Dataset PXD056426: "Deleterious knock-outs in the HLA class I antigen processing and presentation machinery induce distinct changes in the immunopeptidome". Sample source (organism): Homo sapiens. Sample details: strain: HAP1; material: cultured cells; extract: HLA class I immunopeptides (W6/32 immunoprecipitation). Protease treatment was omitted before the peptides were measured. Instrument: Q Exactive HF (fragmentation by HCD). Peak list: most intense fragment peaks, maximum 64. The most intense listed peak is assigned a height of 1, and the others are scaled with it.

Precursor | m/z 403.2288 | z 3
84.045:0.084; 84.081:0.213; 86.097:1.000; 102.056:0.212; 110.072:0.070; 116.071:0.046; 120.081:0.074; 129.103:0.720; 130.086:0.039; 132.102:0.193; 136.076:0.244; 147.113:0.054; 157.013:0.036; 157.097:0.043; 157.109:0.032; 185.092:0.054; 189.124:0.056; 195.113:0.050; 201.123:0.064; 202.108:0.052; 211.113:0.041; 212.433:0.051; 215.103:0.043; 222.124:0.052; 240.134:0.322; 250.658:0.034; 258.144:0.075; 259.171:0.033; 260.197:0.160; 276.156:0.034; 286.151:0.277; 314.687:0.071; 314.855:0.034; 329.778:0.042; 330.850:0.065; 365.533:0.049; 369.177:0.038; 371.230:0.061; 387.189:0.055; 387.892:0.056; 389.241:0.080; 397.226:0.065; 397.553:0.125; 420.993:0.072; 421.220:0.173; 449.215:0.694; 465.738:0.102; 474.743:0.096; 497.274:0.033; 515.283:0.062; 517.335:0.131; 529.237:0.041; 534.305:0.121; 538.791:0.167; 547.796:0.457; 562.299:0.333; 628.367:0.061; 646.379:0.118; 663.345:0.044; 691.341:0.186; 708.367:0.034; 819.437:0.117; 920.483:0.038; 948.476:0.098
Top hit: EEKKIEYRL
Confidence: fairly high
Elemental formula: C54H90N14O17 | Monoisotopic mass: 1206.6608 Da | Error: +3.1 ppm | Backbone bonds with an ion: 4 of 8 | Protein's organism: Homo sapiens | Residues the ladder does not order: E1-K3, E6-R8
Assigned peaks: Imm-E-H2O 84.045; Imm-K-NH3 84.081; Imm-L/I 86.097; a1 102.056; y1 132.102; Imm-Y 136.076; b3-H2O²⁺ 185.092; b4²⁺ 258.144; b5²⁺ 314.687; b3-H2O 369.177; internal-KIE 371.230; b3 387.189; parent-H2O³⁺ 397.226; parent-NH3³⁺ 397.553; internal-EYR 449.215; b4-H2O 497.274; b4 515.283; b8²⁺ 538.791; y4-H2O 562.299; b5 628.367
Likely co-fragmented peptide: YRLEKEEKL (3+), giving y2 260.197; y3 389.241; y5 646.379; b6 819.437; b7 948.476